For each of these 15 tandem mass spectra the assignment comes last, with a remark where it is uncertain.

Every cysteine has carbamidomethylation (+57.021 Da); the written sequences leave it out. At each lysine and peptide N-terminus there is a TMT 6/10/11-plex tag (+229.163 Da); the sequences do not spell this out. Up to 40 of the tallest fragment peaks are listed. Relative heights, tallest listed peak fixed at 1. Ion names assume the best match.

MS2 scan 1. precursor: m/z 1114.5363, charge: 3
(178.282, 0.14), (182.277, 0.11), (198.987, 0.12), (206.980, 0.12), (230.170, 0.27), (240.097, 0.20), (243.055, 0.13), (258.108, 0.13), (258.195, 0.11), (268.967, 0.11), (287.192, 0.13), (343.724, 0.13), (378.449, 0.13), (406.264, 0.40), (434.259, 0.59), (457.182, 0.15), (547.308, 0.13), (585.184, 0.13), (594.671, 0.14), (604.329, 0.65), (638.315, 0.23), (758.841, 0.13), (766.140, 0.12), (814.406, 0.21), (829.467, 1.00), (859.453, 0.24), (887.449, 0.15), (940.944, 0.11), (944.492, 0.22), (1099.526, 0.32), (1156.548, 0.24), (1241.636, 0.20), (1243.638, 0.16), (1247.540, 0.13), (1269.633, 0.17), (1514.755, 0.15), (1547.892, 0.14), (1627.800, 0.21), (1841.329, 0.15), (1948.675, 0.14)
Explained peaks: 829.467 -> y7; 944.492 -> y8; 1243.638 -> y11; 1514.755 -> y14; 1627.800 -> y15; 814.406 -> y15++; 287.192 -> b1; 434.259 -> b2; 547.308 -> b3; 604.329 -> b4; 887.449 -> b7; 1099.526 -> b9; 1156.548 -> b10; 1269.633 -> b11; 406.264 -> a2; 859.453 -> a7; 1241.636 -> a11; 240.097 -> internal-P(ox)GS-H2O; 258.108 -> internal-P(ox)GS; 457.182 -> internal-DHGF; 230.170 -> intact tag
First choice: GFP(ox)GP(ox)P(ox)GPDGLP(ox)GSMGP(ox)P(ox)GTP(ox)SVDHGFLVTR (35%) or none of these (65%)

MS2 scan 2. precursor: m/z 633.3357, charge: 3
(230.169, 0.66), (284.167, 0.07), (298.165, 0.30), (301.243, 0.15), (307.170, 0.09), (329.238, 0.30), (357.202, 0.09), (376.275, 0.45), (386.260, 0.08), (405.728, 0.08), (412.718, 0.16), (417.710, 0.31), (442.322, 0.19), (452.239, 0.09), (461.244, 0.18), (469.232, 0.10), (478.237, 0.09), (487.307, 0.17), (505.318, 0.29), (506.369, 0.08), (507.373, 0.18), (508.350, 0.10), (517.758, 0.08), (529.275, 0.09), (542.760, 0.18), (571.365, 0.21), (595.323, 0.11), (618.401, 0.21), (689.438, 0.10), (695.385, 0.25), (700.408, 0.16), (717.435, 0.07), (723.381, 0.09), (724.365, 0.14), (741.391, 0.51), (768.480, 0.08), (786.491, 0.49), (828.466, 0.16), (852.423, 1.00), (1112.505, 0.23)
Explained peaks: 376.275 -> y1; 505.318 -> y2; 618.401 -> y3; 689.438 -> y4; 786.491 -> y5; 329.238 -> b1; 442.322 -> b2; 595.323 -> b3; 724.365 -> b4; 852.423 -> b5; 1112.505 -> b7; 487.307 -> y2-H2O; 768.480 -> y5-H2O; 301.243 -> a1; 230.169 -> intact tag
First choice: VIEEQMEPALEK plus an aluminium ion in place of three protons (+23.958 Da), site not determined (90%)

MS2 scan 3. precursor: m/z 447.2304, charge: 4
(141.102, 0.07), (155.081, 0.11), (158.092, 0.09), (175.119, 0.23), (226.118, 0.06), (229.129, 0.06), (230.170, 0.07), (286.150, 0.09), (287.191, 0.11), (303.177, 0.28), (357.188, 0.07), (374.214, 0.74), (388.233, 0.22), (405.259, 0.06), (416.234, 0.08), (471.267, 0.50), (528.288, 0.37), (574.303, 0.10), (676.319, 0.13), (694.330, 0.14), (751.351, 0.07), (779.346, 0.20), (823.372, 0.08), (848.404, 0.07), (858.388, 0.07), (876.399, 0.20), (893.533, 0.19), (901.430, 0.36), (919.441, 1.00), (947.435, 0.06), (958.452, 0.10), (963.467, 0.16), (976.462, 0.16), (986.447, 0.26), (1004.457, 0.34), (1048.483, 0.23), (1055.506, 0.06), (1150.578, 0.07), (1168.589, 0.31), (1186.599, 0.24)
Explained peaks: no ion series assigned
First choice: unknown

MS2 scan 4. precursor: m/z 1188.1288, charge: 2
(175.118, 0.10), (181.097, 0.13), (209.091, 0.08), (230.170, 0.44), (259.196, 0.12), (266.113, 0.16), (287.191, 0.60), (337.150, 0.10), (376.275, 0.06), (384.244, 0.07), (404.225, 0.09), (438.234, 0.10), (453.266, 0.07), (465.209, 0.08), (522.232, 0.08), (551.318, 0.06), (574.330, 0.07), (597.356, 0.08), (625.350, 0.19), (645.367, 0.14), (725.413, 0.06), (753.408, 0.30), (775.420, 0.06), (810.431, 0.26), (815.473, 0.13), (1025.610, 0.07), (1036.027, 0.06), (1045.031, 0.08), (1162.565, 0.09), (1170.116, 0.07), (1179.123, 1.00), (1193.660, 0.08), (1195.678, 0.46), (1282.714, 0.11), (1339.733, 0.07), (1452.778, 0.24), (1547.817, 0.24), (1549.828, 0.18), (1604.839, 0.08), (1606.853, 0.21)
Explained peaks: 175.118 -> y1; 404.225 -> y4; 574.330 -> y6; 645.367 -> y7; 815.473 -> y9; 1025.610 -> y11; 1195.678 -> y13; 1282.714 -> y14; 1339.733 -> y15; 1452.778 -> y16; 1045.031 -> y23++; 287.191 -> b1; 384.244 -> b2; 625.350 -> b5; 753.408 -> b6; 810.431 -> b7; 1547.817 -> y17-H2O; 1604.839 -> y18-H2O; 1036.027 -> y23-H2O++; 1162.565 -> b11-H2O; 259.196 -> a1; 597.356 -> a5; 725.413 -> a6; 1179.123 -> p-H2O++; 438.234 -> internal-P(ox)GPLG; 551.318 -> internal-P(ox)GPLGI; 230.170 -> intact tag
First choice: GPP(ox)GAQGP(ox)P(ox)GSP(ox)GPLGIAGLTGAR (70%) or none of these (30%)

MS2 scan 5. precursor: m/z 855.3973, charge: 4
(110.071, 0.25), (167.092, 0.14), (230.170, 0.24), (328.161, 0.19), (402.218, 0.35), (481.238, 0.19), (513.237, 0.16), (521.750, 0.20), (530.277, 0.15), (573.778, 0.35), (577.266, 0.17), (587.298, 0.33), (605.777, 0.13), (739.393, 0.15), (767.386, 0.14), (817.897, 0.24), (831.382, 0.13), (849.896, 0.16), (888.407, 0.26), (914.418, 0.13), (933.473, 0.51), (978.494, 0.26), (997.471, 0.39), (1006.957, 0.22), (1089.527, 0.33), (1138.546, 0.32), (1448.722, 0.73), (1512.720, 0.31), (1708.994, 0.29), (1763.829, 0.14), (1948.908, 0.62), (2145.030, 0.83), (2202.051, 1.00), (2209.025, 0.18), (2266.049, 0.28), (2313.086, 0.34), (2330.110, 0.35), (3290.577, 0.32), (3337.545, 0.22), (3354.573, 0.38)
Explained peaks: 1512.720 -> y15; 849.896 -> y17++; 914.418 -> y18++; 1006.957 -> y20++; 2209.025 -> y22; 2266.049 -> y23; 402.218 -> b2; 530.277 -> b3; 587.298 -> b4; 831.382 -> b6; 888.407 -> b7; 513.237 -> b8++; 577.266 -> b9++; 605.777 -> b10++; 328.161 -> y3-NH3; 110.071 -> imm H; 230.170 -> intact tag
First choice: GDQGP(ox)MGHQGPVGQEGEP(ox)GRP(ox)GSP(ox)GLP(ox)GMP(ox)GR (25%) or none of these (75%)

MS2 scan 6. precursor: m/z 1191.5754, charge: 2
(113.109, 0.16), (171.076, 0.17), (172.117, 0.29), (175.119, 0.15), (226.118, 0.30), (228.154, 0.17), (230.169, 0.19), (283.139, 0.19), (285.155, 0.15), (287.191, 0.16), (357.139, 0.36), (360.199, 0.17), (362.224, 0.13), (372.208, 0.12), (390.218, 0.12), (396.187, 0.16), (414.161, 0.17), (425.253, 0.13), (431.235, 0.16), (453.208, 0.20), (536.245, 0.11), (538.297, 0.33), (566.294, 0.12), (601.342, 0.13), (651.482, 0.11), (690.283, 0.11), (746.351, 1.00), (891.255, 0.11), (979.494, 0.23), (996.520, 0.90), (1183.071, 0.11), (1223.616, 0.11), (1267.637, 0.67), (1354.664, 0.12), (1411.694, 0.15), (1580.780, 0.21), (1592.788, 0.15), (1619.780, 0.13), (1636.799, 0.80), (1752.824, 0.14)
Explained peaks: no ion series assigned
First choice: not identified

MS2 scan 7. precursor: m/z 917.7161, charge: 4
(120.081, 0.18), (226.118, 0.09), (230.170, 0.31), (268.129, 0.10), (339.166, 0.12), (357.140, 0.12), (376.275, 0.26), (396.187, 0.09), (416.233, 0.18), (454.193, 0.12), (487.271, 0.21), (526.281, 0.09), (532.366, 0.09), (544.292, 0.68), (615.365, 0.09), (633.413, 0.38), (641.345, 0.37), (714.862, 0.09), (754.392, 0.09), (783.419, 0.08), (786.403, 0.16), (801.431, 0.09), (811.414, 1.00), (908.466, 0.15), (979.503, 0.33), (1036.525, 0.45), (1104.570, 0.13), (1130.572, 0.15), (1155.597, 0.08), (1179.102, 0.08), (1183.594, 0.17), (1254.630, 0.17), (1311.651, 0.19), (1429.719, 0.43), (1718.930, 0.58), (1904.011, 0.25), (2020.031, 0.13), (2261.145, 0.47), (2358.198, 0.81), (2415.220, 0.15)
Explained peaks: 376.275 -> y1; 532.366 -> y3; 633.413 -> y4; 1104.570 -> y9; 1179.102 -> y20++; 786.403 -> y20+++; 416.233 -> b2; 487.271 -> b3; 544.292 -> b4; 641.345 -> b5; 754.392 -> b6; 811.414 -> b7; 908.466 -> b8; 979.503 -> b9; 1036.525 -> b10; 1183.594 -> b11; 1254.630 -> b12; 1311.651 -> b13; 526.281 -> b4-H2O; 783.419 -> a7; 1155.597 -> a11; 226.118 -> internal-AGP; 268.129 -> internal-GPP(ox); 339.166 -> internal-AGPP(ox); 357.140 -> internal-P(ox)GAD; 396.187 -> internal-P(ox)GPAG; 615.365 -> internal-AKGE; 120.081 -> imm F; 230.170 -> intact tag
First choice: GEAGPP(ox)GPAGFAGP(ox)P(ox)GADGQP(ox)GAKGEP(ox)GDTGVK (75%) or none of these (25%)

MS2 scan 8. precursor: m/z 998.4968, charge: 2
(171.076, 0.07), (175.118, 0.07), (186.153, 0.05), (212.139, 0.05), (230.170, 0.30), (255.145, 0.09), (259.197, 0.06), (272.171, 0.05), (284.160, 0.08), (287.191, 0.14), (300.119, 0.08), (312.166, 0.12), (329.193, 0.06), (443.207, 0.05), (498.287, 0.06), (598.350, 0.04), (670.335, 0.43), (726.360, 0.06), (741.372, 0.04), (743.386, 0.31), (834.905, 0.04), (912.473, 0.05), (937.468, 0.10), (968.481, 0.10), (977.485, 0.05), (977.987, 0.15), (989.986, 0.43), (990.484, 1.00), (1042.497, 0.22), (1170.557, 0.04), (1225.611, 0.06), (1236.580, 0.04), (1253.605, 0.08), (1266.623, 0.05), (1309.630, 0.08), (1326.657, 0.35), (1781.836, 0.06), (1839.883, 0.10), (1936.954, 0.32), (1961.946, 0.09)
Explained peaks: 175.118 -> y1; 272.171 -> y2; 329.193 -> y3; 743.386 -> y7; 1042.497 -> y10; 1326.657 -> y13; 287.191 -> b1; 498.287 -> b3; 670.335 -> b5; 741.372 -> b6; 1253.605 -> b11; 255.145 -> y2-NH3; 312.166 -> y3-NH3; 443.207 -> y4-NH3; 726.360 -> y7-NH3; 1309.630 -> y13-NH3; 937.468 -> b8-NH3; 1236.580 -> b11-NH3; 259.197 -> a1; 1225.611 -> a11; 989.986 -> p-NH3++; 171.076 -> internal-P(ox)G; 284.160 -> internal-P(ox)GL; 300.119 -> internal-P(ox)GE; 230.170 -> intact tag; 990.484 -> p-NH3++ iso1
First choice: GPNGDAGRP(ox)GEP(ox)GLMGPR (70%) or none of these (30%)

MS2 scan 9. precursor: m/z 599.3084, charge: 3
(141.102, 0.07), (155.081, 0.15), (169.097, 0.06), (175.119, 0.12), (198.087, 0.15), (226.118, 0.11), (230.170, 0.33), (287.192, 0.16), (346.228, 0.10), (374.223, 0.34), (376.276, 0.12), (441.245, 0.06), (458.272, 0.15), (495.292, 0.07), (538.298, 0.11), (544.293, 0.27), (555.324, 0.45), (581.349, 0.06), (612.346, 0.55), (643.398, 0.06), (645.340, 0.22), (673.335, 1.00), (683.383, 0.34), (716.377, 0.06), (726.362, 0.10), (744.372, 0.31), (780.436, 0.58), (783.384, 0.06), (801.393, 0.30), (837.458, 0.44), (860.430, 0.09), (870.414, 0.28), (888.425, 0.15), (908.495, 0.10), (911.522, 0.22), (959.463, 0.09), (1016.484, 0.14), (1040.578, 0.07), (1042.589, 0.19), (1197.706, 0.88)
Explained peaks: 175.119 -> y1; 458.272 -> y4; 555.324 -> y5; 612.346 -> y6; 683.383 -> y7; 780.436 -> y8; 837.458 -> y9; 908.495 -> y10; 287.192 -> b1; 374.223 -> b2; 544.293 -> b4; 673.335 -> b5; 744.372 -> b6; 801.393 -> b7; 888.425 -> b8; 959.463 -> b9; 1016.484 -> b10; 441.245 -> y4-NH3; 538.298 -> y5-NH3; 726.362 -> b6-H2O; 783.384 -> b7-H2O; 870.414 -> b8-H2O; 346.228 -> a2; 645.340 -> a5; 716.377 -> a6; 860.430 -> a8; 141.102 -> internal-PA-CO; 155.081 -> internal-GP; 169.097 -> internal-PA; 226.118 -> internal-AGP; 230.170 -> intact tag
First choice: GSP(ox)GEAGSAGPAGPP(ox)GLR (75%) or none of these (25%)

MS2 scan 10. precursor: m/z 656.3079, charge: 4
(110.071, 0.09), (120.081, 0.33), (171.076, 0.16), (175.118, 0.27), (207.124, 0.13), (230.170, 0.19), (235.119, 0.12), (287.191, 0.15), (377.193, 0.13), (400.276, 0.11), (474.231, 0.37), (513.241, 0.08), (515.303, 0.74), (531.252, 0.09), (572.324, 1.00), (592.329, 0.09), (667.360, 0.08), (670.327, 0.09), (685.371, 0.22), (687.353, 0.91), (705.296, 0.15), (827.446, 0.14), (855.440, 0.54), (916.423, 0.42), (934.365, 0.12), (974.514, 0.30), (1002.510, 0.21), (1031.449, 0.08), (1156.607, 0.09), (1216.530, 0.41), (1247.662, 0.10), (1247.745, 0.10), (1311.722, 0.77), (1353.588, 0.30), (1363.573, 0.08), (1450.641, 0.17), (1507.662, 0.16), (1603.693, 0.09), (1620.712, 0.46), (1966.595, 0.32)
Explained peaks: 175.118 -> y1; 474.231 -> y4; 687.353 -> y6; 916.423 -> y9; 1031.449 -> y10; 1216.530 -> y12; 1353.588 -> y13; 1450.641 -> y14; 1507.662 -> y15; 1620.712 -> y16; 287.191 -> b1; 400.276 -> b2; 515.303 -> b3; 572.324 -> b4; 685.371 -> b5; 855.440 -> b7; 1002.510 -> b8; 670.327 -> y6-NH3; 1603.693 -> y16-NH3; 667.360 -> b5-H2O; 827.446 -> a7; 974.514 -> a8; 171.076 -> internal-GP(ox); 207.124 -> internal-PH-CO; 235.119 -> internal-PH; 110.071 -> imm H; 120.081 -> imm F; 230.170 -> intact tag
First choice: GLDGP(ox)P(ox)GFP(ox)GPHGQDGGDGRP(ox)GER (75%) or none of these (25%)

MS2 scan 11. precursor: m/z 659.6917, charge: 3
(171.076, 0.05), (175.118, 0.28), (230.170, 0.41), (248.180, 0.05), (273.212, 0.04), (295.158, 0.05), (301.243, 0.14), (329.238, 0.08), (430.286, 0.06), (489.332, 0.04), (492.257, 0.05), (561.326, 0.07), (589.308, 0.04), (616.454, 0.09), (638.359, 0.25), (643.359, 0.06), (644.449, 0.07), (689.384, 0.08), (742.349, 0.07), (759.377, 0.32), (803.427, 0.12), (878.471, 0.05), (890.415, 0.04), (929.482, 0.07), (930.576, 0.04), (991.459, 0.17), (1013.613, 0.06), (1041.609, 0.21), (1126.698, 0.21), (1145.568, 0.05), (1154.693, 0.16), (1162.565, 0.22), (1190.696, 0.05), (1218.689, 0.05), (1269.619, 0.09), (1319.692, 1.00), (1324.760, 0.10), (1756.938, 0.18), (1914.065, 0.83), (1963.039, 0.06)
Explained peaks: 175.118 -> y1; 492.257 -> y4; 589.308 -> y5; 295.158 -> y5++; 759.377 -> y7; 929.482 -> y9; 644.449 -> b2; 1218.689 -> b8; 742.349 -> y7-NH3; 1269.619 -> y13-CH4SO; 1041.609 -> b7-CH4SO; 1154.693 -> b8-CH4SO; 1324.760 -> b10-CH4SO; 616.454 -> a2; 1190.696 -> a8; 638.359 -> p-CH4SO+++; 230.170 -> intact tag
First choice: GKP(ox)GM(ox)SGIP(ox)GPP(ox)GFR (40%) or none of these (60%)

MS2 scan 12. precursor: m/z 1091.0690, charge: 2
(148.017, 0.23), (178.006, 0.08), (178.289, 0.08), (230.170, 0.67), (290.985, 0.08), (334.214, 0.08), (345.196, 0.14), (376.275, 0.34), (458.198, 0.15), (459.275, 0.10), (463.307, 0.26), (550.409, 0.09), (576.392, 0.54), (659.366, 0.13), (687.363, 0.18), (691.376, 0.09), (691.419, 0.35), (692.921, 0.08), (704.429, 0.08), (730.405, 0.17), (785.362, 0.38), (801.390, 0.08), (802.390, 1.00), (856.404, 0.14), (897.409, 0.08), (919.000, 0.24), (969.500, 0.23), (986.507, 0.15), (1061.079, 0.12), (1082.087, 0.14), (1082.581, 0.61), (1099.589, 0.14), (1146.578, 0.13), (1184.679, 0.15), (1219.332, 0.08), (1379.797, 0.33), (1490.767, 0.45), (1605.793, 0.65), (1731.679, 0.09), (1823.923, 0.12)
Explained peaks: 376.275 -> y1; 463.307 -> y2; 576.392 -> y3; 691.419 -> y4; 969.500 -> y6; 1379.797 -> y10; 345.196 -> b1; 230.170 -> intact tag
First choice: DN(deam)GM(ox)HALIIYDDLSK picked at isotope +1 (85%) or none of these (15%)

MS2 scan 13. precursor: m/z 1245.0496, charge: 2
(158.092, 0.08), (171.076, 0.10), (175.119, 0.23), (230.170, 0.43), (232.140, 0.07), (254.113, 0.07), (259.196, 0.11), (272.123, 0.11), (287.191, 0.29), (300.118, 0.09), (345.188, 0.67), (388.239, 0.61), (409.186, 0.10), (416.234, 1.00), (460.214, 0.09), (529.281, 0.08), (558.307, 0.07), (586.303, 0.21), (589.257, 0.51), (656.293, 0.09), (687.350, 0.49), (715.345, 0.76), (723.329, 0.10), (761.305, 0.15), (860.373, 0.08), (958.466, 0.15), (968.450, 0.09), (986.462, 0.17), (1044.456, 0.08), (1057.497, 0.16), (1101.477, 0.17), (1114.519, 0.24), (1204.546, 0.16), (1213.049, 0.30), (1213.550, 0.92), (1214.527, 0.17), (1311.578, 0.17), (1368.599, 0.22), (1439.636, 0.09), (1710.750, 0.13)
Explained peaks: 175.119 -> y1; 409.186 -> y3; 287.191 -> b1; 416.234 -> b2; 529.281 -> b3; 586.303 -> b4; 715.345 -> b5; 986.462 -> b8; 1057.497 -> b9; 1114.519 -> b10; 158.092 -> y1-NH3; 345.188 -> y3-CH4SO; 460.214 -> y4-CH4SO; 589.257 -> y5-CH4SO; 761.305 -> y7-CH4SO; 860.373 -> y8-CH4SO; 1044.456 -> y10-CH4SO; 1101.477 -> y11-CH4SO; 1214.527 -> y12-CH4SO; 1311.578 -> y13-CH4SO; 1368.599 -> y14-CH4SO; 1439.636 -> y15-CH4SO; 1710.750 -> y18-CH4SO; 968.450 -> b8-H2O; 259.196 -> a1; 388.239 -> a2; 558.307 -> a4; 687.350 -> a5; 958.466 -> a8; 1213.049 -> p-CH4SO++; 171.076 -> internal-P(ox)G; 254.113 -> internal-P(ox)GT-H2O; 272.123 -> internal-P(ox)GT; 300.118 -> internal-EP(ox)G; 230.170 -> intact tag
First choice: GEP(ox)GEP(ox)GTAGPP(ox)GPSVGDEDSM(ox)R (35%) or none of these (65%)

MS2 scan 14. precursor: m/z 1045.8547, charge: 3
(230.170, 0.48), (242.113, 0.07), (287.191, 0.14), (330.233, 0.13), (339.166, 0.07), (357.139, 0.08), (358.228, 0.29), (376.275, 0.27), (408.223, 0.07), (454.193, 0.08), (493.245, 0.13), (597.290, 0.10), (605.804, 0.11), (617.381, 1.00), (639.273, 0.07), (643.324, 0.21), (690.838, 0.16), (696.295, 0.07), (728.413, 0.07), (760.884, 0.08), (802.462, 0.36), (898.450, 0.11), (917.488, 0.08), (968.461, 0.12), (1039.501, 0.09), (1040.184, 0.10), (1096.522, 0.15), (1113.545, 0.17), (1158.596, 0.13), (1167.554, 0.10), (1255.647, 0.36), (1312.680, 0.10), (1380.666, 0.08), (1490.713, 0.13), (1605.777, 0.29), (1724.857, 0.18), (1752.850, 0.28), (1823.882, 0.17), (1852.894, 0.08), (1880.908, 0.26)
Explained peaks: 376.275 -> y1; 617.381 -> y4; 802.462 -> y6; 917.488 -> y7; 1158.596 -> y10; 1255.647 -> y11; 287.191 -> b1; 358.228 -> b2; 643.324 -> b5; 493.245 -> b8++; 1113.545 -> b10; 605.804 -> b11++; 1380.666 -> b13; 690.838 -> b13++; 1605.777 -> b16; 1752.850 -> b17; 1823.882 -> b18; 1880.908 -> b19; 1167.554 -> b24++; 728.413 -> y5-NH3; 898.450 -> y18-NH3++; 968.461 -> b8-NH3; 1039.501 -> b9-NH3; 1096.522 -> b10-NH3; 597.290 -> b11-NH3++; 330.233 -> a2; 1724.857 -> a17; 1040.184 -> p-NH3+++; 242.113 -> internal-QP(ox); 339.166 -> internal-AGPP(ox); 357.139 -> internal-AP(ox)GD; 454.193 -> internal-PP(ox)GAD; 230.170 -> intact tag
First choice: GAP(ox)GDRGEAGPP(ox)GPAGFAGPP(ox)GADGQP(ox)GAK (70%) or none of these (30%)

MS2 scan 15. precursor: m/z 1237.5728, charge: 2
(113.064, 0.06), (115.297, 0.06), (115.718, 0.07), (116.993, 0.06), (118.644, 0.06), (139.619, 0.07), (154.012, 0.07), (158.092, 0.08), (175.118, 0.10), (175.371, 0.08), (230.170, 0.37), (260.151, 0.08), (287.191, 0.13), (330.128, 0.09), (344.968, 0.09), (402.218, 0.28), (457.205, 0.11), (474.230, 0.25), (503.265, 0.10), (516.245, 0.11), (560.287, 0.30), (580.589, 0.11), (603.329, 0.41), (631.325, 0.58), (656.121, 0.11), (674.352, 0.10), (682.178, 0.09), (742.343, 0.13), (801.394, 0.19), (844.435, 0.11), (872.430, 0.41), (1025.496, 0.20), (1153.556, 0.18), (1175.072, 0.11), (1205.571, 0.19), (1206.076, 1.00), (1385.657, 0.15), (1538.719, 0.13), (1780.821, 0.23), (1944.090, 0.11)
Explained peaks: 175.118 -> y1; 474.230 -> y4; 287.191 -> b1; 402.218 -> b2; 503.265 -> b3; 560.287 -> b4; 631.325 -> b5; 801.394 -> b7; 872.430 -> b8; 1385.657 -> b14; 158.092 -> y1-NH3; 457.205 -> y4-NH3; 742.343 -> y7-CH4SO; 1025.496 -> y10-CH4SO; 1153.556 -> y12-CH4SO; 1538.719 -> y16-CH4SO; 603.329 -> a5; 844.435 -> a8; 1205.571 -> p-CH4SO++; 230.170 -> intact tag
First choice: GDTGAP(ox)GAP(ox)GSQGAP(ox)GLQGM(ox)P(ox)GER (40%) or none of these (60%)

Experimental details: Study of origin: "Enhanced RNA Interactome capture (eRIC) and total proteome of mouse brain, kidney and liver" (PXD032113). Organism of origin: Mus musculus. Ex vivo enhanced RNA interactome capture (eRIC) was used to define the RNA-bound proteomes of mouse brain, kidney and liver, comparing UV-crosslinked organ cryosections with non-crosslinked controls and with the total proteome input. Proteins were digested with trypsin. Instrument used: Orbitrap Fusion Lumos.